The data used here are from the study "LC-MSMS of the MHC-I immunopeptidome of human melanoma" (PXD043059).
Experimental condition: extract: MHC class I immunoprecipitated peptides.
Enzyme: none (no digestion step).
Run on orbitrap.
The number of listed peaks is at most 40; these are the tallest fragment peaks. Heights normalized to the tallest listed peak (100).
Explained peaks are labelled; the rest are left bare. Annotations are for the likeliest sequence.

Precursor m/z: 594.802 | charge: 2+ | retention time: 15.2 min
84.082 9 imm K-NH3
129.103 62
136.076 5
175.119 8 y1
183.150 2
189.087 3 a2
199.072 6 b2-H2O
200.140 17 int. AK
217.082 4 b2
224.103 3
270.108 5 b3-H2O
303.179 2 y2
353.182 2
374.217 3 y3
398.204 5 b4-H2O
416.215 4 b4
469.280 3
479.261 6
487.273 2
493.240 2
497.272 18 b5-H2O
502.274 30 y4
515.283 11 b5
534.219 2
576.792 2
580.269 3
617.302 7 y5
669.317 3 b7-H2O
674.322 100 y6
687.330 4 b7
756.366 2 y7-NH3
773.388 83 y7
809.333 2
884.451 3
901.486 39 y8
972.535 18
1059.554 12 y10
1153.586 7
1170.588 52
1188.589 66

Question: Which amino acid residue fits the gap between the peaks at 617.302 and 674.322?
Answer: gap=57.020; residue=glycine (G); residue mass=57.021

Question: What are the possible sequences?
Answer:
- ESAKVGDQAQR - near certain

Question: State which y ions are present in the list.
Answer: y1, y2, y3, y4, y5, y6, y7, y8 and y10.